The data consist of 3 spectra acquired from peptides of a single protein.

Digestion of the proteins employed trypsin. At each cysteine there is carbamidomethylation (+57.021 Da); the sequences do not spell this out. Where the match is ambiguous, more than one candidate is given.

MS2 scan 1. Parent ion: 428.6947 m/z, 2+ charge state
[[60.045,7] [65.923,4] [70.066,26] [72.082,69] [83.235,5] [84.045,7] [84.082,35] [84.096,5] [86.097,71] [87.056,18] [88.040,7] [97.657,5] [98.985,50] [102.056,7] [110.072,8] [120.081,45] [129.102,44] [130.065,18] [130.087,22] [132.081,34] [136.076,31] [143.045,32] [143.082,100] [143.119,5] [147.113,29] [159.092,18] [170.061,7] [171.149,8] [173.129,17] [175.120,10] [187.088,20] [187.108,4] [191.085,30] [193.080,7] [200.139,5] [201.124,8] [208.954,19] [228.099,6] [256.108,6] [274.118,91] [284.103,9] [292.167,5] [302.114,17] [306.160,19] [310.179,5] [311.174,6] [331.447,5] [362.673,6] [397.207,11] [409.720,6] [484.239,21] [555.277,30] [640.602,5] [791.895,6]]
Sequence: DWASSYK
Confidence: near certain, 99%
Assigned peaks:
147.113 y1
310.179 y2
397.207 y3
484.239 y4
555.277 y5
302.114 b2
129.102 y1-H2O
130.087 y1-NH3
292.167 y2-H2O
284.103 b2-H2O
88.040 a1
274.118 a2
60.045 S immonium
84.082 K-NH3 immonium
136.076 Y immonium
159.092 W immonium

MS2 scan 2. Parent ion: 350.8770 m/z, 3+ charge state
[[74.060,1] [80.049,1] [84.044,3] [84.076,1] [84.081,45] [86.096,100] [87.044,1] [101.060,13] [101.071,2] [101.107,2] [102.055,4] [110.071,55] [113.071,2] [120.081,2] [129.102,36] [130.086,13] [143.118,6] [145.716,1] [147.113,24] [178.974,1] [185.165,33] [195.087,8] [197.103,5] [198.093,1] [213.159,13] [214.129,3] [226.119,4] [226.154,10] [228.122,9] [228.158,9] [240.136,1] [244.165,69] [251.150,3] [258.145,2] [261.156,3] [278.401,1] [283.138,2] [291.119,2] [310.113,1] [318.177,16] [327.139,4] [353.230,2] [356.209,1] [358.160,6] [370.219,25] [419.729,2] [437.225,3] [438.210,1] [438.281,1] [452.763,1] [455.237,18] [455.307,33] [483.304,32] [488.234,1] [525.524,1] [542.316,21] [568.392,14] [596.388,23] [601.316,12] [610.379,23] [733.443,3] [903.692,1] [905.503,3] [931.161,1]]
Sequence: GRVGILHGNK
Confidence: near certain, 99%
Assigned peaks:
147.113 y1
74.060 y1²⁺
261.156 y2
318.177 y3
455.237 y4
228.122 y4²⁺
214.129 b2
370.219 b4
483.304 b5
596.388 b6
733.443 b7
452.763 b9²⁺
129.102 y1-H2O
130.086 y1-NH3
437.225 y4-H2O
438.210 y4-NH3
197.103 b2-NH3
455.307 a5
568.392 a6
195.087 HG internal
251.150 LH internal
84.081 K-NH3 immonium
86.096 L/I immonium
101.107 K immonium
110.071 H immonium

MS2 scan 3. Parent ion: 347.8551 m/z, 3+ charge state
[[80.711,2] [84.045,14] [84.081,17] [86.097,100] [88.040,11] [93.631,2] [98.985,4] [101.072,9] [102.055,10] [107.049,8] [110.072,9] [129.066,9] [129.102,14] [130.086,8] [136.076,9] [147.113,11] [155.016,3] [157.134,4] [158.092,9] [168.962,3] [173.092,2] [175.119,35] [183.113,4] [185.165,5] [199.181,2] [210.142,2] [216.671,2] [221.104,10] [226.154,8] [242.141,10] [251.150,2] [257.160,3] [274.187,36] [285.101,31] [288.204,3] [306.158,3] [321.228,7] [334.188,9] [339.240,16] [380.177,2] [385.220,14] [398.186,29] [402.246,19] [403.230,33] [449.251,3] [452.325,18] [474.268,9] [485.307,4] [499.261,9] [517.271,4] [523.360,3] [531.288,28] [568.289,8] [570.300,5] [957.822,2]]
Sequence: M[Oxidation]HLLGAEVR
Confidence: near certain, 99%
Assigned peaks:
175.119 y1
274.187 y2
403.230 y3
474.268 y4
531.288 y5
285.101 b2
398.186 b3
568.289 b5
158.092 y1-NH3
257.160 y2-NH3
385.220 y3-H2O
221.104 b2-CH4SO
334.188 b3-CH4SO
380.177 b3-H2O
101.072 GA-CO internal
129.066 GA internal
251.150 HL internal
84.045 E-H2O immonium
86.097 L/I immonium
102.055 E immonium
110.072 H immonium
Further peaks fit a co-eluting peptide: KPIIADGGIR, 3+, precursor 347.21. Ions: b2 226.154, y2 288.204, b3 339.240, y4 402.246, b4 452.325, y5 517.271, b5 523.360

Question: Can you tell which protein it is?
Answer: Tryptophan synthase beta chain (trpB, P56142, Helicobacter pylori).

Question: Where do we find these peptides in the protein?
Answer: MHLLGAEVR (147-155), DWASSYK (174-180), GRVGILHGNK (272-281).

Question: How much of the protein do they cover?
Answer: Sequence coverage is 7% (26 of 393 residues).